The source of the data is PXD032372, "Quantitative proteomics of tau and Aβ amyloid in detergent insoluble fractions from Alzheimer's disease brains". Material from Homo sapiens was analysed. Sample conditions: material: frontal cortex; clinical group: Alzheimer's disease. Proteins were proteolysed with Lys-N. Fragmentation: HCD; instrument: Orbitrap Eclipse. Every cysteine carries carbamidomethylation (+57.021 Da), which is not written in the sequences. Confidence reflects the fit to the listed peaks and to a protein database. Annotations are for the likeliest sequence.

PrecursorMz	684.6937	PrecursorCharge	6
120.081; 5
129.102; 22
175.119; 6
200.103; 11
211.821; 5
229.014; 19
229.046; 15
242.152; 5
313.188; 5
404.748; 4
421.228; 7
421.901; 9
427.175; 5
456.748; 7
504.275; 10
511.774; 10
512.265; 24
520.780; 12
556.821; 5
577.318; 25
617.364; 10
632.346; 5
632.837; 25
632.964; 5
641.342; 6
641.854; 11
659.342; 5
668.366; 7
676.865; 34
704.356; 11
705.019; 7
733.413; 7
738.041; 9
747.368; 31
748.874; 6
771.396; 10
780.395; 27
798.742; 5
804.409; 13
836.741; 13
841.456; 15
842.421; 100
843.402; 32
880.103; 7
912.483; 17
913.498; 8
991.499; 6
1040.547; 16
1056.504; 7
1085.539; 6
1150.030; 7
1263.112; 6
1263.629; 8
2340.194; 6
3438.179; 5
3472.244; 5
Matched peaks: 175.119 y1, 504.275 y4, 617.364 y5, 841.456 y7, 421.228 y7++, 912.483 y8, 456.748 y8++, 1040.547 y9, 520.780 y9++, 577.318 y10++, 641.342 y11++, 676.865 y12++, 733.413 y13++, 991.499 b17++, 704.356 b18+++, 747.368 b19+++, 780.395 b20+++, 1263.112 b22++, 842.421 b22+++, 880.103 b23+++, 511.774 y9-H2O++, 512.265 y9-NH3++, 632.346 y11-H2O++, 632.837 y11-NH3++, 668.366 y12-NH3++, 200.103 int. AQ, 242.152 int. LQ, 313.188 int. LAQ, 120.081 immonium F
Putative peptide: KVQSLQDEVAFLRSNHEEEVADLLAQIQASHITVER [90%]
Modifications: none | Formula: C177H288N52O60 | Monoisotopic mass: 4102.1083 Da | Error: +2.5 ppm | Matched intensity: 65% | Bonds covered: 15 of 35 | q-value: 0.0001 | From protein: Neurofilament medium polypeptide (NEFM, P07197) | Organism: Homo sapiens | Observed mass: 4102.119 Da